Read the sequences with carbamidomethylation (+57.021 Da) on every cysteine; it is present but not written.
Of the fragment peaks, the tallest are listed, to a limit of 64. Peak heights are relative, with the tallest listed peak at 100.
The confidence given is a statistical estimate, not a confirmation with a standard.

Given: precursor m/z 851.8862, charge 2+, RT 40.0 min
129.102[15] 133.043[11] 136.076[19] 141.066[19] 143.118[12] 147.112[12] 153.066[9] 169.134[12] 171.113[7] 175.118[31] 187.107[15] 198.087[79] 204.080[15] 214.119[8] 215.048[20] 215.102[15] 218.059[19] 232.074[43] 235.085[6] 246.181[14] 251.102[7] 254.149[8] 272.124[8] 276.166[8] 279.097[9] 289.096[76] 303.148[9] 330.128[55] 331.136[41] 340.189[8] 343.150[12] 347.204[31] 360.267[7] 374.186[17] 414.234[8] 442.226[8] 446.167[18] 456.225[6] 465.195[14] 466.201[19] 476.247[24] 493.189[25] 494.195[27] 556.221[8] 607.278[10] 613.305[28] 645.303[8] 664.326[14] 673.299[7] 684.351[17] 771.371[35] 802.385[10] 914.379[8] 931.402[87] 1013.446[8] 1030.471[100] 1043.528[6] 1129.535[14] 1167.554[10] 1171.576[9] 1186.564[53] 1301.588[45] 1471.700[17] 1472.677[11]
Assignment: ACGLDGVVCSAHEATR [high, 99%]
Chemical formula: C67H111N23O25S2 | Calculated mass: 1701.7563 Da | Precursor error: +0.9 ppm | Intensity explained: 57% | Cleavages seen: 14 of 15 | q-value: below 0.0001 | Species: Proteus mirabilis | Order not fixed by the main ion series: A1-C2
Annotated peaks: 133.04 immonium C(cam); 143.12 int GL-CO; 171.11 int GL; 175.12 y1; 204.08 a2; 218.06 int CG; 232.07 b2; 272.12 int DGV; 276.17 y2; 289.10 b3; 347.20 y3; 446.17 int CGLD; 466.20 y8^2; 476.25 y4; 556.22 b6-H2O; 613.31 y5; 645.30 a7; 673.30 b7; 684.35 y6; 771.37 y7; 914.38 b9-H2O; 931.40 y8; 1013.45 y9-NH3; 1030.47 y9; 1129.54 y10; 1186.56 y11; 1301.59 y12; 1471.70 y14

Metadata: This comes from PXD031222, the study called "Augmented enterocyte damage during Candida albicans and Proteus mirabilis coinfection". Species listed for the study: Candida albicans and Proteus mirabilis HI4320. Sample conditions: strain: HI4320; medium: KBM cell culture medium; treatment: none (unconditioned medium); time: 5 h. Digestion enzyme: trypsin. Source instrument: Q Exactive HF.